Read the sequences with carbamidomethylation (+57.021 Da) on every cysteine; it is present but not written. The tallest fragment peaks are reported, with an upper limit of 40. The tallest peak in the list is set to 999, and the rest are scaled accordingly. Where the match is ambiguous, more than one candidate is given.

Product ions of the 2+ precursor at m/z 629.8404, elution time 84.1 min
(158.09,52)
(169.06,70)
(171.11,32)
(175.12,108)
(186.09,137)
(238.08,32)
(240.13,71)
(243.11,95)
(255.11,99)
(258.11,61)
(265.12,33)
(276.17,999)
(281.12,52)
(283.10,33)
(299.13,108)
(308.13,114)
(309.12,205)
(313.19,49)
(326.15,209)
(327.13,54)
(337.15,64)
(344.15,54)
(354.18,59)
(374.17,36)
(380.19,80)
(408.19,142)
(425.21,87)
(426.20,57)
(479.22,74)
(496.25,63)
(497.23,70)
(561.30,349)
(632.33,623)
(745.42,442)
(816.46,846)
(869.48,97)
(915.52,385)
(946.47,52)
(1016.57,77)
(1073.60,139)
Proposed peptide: ANGTVAIAGIDTR
P(correct): 0.99
Modified residues: none
Theoretical neutral mass: 1257.6677 Da
Protein match: Carbamoyl phosphate synthase small chain (carA, P38098)
Location: 104-116
Precursor neutral mass: 1257.666 Da
Order not fixed by the main ion series: A1-N2, G9-D11
Identified fragments: a2 = 158.09, b2-NH3 = 169.06, int VA = 171.11, y1 = 175.12, b2 = 186.09, b3 = 243.11, y2 = 276.17, int AIAG = 313.19, b4-H2O = 326.15, b4-NH3 = 327.13, b4 = 344.15, y3-NH3 = 374.17, b5-H2O = 425.21, b5-NH3 = 426.20, b6-H2O = 496.25, b6-NH3 = 497.23, y5 = 561.30, y6 = 632.33, y7 = 745.42, y8 = 816.46, y9 = 915.52, y10 = 1016.57, y11 = 1073.60

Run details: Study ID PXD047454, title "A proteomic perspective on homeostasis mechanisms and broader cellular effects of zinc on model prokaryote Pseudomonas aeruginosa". Material from Pseudomonas aeruginosa PAO1 was analysed. Proteomic study of how zinc availability affects Pseudomonas aeruginosa, comparing cultures grown in M9 minimal medium with or without 14.2 µM added Zn2+. Strain MPAO1 and a cntM knockout unable to make the zinc-complexing metabolite pseudopaline were used, with biological triplicates analysed by both DDA and DIA. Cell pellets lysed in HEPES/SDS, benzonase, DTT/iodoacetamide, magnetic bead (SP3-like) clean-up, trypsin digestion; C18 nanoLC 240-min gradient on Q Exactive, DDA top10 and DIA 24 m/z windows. Conditions of this sample: material: cells; medium: M9 minimal medium; time: 16 h (mid-log phase). The protease here was trypsin. Instrument: Q Exactive.